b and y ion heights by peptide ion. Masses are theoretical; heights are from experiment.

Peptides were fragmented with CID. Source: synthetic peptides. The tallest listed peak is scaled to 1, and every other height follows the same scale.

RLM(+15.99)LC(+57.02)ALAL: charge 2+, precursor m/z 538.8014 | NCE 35
	203.139 [0.060] (y2)
	381.193 [0.020] (b6^2)
	417.228 [0.020] (b3)
	437.736 [0.210] (b7^2)
	473.254 [1.000] (b8^2)
	530.312 [0.130] (b4)
	761.380 [0.040] (b6)
	874.464 [0.160] (b7)
	945.501 [0.050] (b8)

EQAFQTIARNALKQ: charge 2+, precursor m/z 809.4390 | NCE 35
	258.108 [0.020] (b2)
	275.171 [0.080] (y2)
	329.146 [0.030] (b3)
	388.255 [0.050] (y3)
	457.283 [0.020] (y8^2)
	459.293 [0.060] (y4)
	476.214 [0.030] (b4)
	507.806 [0.010] (y9^2)
	523.275 [0.020] (b9^2)
	571.836 [0.040] (y10^2)
	573.336 [0.050] (y5)
	580.296 [0.030] (b10^2)
	604.273 [0.030] (b5)
	615.815 [0.170] (b11^2)
	645.370 [0.130] (y11^2)
	672.357 [0.160] (b12^2)
	680.888 [0.170] (y12^2)
	705.320 [0.050] (b6)
	729.437 [0.150] (y6)
	736.404 [0.600] (b13^2)
	744.918 [0.390] (y13^2)
	800.474 [1.000] (y7)
	818.404 [0.010] (b7)
	889.441 [0.040] (b8)
	913.558 [0.080] (y8)
	1014.605 [0.130] (y9)
	1045.542 [0.080] (b9)
	1142.664 [0.090] (y10)
	1159.585 [0.080] (b10)
	1230.623 [0.180] (b11)
	1289.732 [0.050] (y11)
	1343.707 [0.500] (b12)
	1360.770 [0.030] (y12)
	1471.802 [0.110] (b13)

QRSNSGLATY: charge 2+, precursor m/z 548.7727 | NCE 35
	182.081 [0.164] (y1)
	283.129 [0.509] (y2)
	285.167 [0.055] (b2)
	354.166 [0.146] (y3)
	372.199 [0.036] (b3)
	407.712 [0.182] (b8^2)
	458.236 [1.000] (b9^2)
	467.250 [0.036] (y4)
	486.242 [0.055] (b4)
	524.271 [0.036] (y5)
	573.274 [0.055] (b5)
	611.304 [0.036] (y6)
	630.295 [0.055] (b6)
	743.379 [0.418] (b7)
	812.378 [0.055] (y8)
	814.417 [0.746] (b8)
	915.464 [0.182] (b9)

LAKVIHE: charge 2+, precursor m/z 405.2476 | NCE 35
	148.060 [0.130] (y1)
	185.128 [0.250] (b2)
	249.140 [0.200] (y4^2)
	285.119 [0.270] (y2)
	313.223 [1.000] (b3)
	331.721 [0.610] (b6^2)
	348.706 [0.380] (y6^2)
	398.203 [0.250] (y3)
	412.292 [0.130] (b4)
	497.272 [0.460] (y4)
	525.376 [0.130] (b5)
	625.367 [0.700] (y5)
	662.435 [0.230] (b6)
	696.404 [0.270] (y6)